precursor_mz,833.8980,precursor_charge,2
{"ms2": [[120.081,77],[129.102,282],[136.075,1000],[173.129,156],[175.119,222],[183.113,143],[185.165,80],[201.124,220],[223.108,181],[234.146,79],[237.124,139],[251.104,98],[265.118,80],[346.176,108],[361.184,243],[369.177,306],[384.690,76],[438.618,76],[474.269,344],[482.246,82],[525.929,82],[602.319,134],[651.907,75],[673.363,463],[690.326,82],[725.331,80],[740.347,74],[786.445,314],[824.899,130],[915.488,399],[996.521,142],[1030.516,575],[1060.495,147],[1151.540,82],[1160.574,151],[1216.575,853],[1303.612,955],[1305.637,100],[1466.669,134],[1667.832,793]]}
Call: VTYSGEDELAQLGER 0.99
Modified residues: none; Formula: C70H111N19O28; Backbone bonds with an ion: 11 of 14; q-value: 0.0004; Measured neutral mass: 1665.781 Da; Residues the ladder does not order: V1-T2, G5-E6, G13-E14
Assignments:
imm Y 136.075
y12 1303.612
y11 1216.575
y9 1030.516
y6 673.363
y8 915.488
y4 474.269
y7 786.445
y3 361.184
y1 175.119
b2 201.124
internal YS-CO 223.108
a2 173.129
b2-H2O 183.113
internal TY-CO 237.124
y13 1466.669
y5 602.319
precursor-H2O++ 824.899
b3-H2O 346.176
internal YS 251.104
y13-NH3++ 725.331
internal TY 265.118

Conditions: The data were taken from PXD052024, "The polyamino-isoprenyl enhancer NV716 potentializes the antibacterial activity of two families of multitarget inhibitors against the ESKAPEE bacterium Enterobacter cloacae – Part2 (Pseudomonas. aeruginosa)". The specimen is from Pseudomonas aeruginosa BWHPSA046. The sample: strain: PAO1; material: total cell lysate; extract: streptavidin enrichment of desthiobiotin-clicked proteins. Digestion was done with trypsin. These spectra were measured on Q Exactive Plus. Peaks come from MaxQuant's processed lists, in which most multiply charged fragments are given as 1+.